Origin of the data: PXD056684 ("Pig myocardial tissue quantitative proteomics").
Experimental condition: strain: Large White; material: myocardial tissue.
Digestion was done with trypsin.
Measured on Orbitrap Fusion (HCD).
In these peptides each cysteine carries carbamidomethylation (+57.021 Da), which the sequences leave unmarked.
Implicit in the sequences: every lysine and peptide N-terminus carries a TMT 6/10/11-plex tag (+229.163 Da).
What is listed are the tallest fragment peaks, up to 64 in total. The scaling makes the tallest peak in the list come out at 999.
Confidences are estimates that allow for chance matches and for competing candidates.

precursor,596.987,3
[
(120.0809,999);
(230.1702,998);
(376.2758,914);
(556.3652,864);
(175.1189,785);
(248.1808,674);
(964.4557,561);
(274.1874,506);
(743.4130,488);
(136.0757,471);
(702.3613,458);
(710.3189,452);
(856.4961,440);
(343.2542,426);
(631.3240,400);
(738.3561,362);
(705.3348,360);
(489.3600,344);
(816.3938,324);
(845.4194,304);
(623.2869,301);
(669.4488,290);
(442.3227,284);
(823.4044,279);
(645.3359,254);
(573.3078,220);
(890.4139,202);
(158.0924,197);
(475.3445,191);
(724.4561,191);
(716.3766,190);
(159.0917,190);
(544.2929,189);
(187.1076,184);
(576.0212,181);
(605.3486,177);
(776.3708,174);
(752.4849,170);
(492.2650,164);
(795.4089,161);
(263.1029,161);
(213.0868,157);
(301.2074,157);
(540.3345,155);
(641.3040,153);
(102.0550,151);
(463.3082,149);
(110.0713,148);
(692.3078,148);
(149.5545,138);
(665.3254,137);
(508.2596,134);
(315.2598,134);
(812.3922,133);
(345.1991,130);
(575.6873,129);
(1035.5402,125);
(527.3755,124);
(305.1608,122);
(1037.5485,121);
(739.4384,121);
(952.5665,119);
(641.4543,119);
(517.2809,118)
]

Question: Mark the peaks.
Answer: [(102.0550, "Imm-E"), (120.0809, "Imm-F"), (136.0757, "Imm-Y"), (158.0924, "y1-NH3"), (175.1189, "y1"), (230.1702, "intact tag"), (305.1608, "y2-NH3"), (315.2598, "a1"), (343.2542, "b1"), (442.3227, "b2"), (556.3652, "b3"), (641.4543, "a4"), (669.4488, "b4"), (705.3348, "y5"), (752.4849, "b5-H2O"), (776.3708, "y6"), (890.4139, "y7")]

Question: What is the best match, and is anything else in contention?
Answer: {"IVNLTENAGYYFR": "99%"}

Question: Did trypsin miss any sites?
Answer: No missed sites.

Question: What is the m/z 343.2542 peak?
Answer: The m/z 343.2542 peak is b1, meaning the first residue (I), charge 1+.

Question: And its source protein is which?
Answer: Titin (A0A480SN35), residues 25560 to 25572 (not unique: other genes encoding it, 18).